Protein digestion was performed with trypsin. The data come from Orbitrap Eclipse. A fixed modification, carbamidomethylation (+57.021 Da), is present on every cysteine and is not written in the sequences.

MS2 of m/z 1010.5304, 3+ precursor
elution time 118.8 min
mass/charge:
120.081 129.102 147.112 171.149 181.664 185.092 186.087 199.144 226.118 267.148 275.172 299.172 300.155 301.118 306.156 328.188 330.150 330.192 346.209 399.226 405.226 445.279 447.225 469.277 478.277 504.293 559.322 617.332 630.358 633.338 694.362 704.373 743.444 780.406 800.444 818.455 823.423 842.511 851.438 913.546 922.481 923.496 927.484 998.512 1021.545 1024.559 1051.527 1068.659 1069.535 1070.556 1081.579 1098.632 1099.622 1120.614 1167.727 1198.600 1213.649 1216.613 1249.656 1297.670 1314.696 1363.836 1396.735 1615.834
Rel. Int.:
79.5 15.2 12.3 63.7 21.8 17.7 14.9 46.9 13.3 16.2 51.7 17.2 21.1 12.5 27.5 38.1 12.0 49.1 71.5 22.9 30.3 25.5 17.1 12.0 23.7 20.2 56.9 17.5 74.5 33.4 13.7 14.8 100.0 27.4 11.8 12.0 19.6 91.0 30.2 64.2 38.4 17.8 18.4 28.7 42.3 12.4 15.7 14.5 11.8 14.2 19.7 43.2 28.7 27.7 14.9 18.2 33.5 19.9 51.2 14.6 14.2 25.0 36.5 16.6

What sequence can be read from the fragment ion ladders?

Precursor: m/z 1010.5304; charge: 3+; neutral mass: 3028.569 Da.

Stepping through the y ions from the C-terminus, beginning from water plus a proton (19.018):
y1 147.112: +128.094 = K
y 275.172: +128.060 = a gap that may be Q, or A + G (this step gives no order)
y 346.209: +71.037 = A
y 445.279: +99.070 = V
y 559.322: +114.043 = N
y 630.358: +71.036 = A
y 743.444: +113.086 = L/I
y 842.511: +99.067 = V
y 913.546: +71.035 = A
y 1098.632: +185.086 = a gap that may be A + N, or G + Q (this step gives no order)
y 1213.649: +115.017 = D
y 1314.696: +101.047 = T
MH+ minus the last y ion: 1714.88 = a gap, not read here

b ions read from the N-terminal end; the starting point is a proton (1.007):
b2 199.144: +198.137 = perhaps V + V
b3 328.188: +129.044 = E
b4 399.226: +71.038 = A
b6 617.332: +218.106 = a gap that may be A + F (this step gives no order)
b 922.481: +305.149 = a gap, not read here
b 1021.545: +99.064 = V
b 1120.614: +99.069 = V
b 1249.656: +129.042 = E
b 1396.735: +147.079 = F

b 1396.735 plus y 1314.696 differs from the neutral mass plus two protons by 319.15 = a gap that may be R + Y (this step gives no order)

Putting the steps together: [198.137 Da]EA[218.106 Da][305.149 Da]VVEF[319.15 Da]TD[185.086 Da]AVLANVA[128.060 Da]K. This is not a full sequence. Each L may be isoleucine.

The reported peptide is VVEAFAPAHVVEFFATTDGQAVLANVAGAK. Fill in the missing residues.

198.137: VV, 198.137 by calculation
218.106: FA, 218.106 by calculation
305.149: PAH, 305.149 by calculation
319.15: FAT, 319.153 by calculation
185.086: GQ, 185.080 by calculation
128.060: GA, 128.059 by calculation
Calculated mass 3028.566 Da; observed 3028.569 Da.

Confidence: confident
Annotation: {"immonium F": 120.081, "y1-18": 129.102, "y1": 147.112, "a2": 171.149, "internal-GQ": 186.087, "b2": 199.144, "y3": 275.172, "internal-QAV": 299.172, "internal-VEA": 300.155, "internal-PAH": 306.156, "b3": 328.188, "y4": 346.209, "b4": 399.226, "internal-PAHV": 405.226, "y5": 445.279, "internal-VEAF": 447.225, "internal-PAHVV": 504.293, "y6": 559.322, "b6": 617.332, "y7": 630.358, "internal-PAHVVE": 633.338, "y8": 743.444, "y9": 842.511, "y10": 913.546, "b9": 922.481, "b10": 1021.545, "y12": 1098.632, "b11": 1120.614, "y24-17(2+)": 1198.600, "y13": 1213.649, "b12": 1249.656, "y14-17": 1297.670, "y14": 1314.696, "b13": 1396.735, "y17-18": 1615.834}
Apparently also in the isolation window: VAHGLPAATPWDIGGPQPVVQQLVALGAIR/3 at m/z 1011.23, with b5 478.277, b9 818.455, y10 1068.659, y11 1167.727, b12 1216.613, y13 1363.836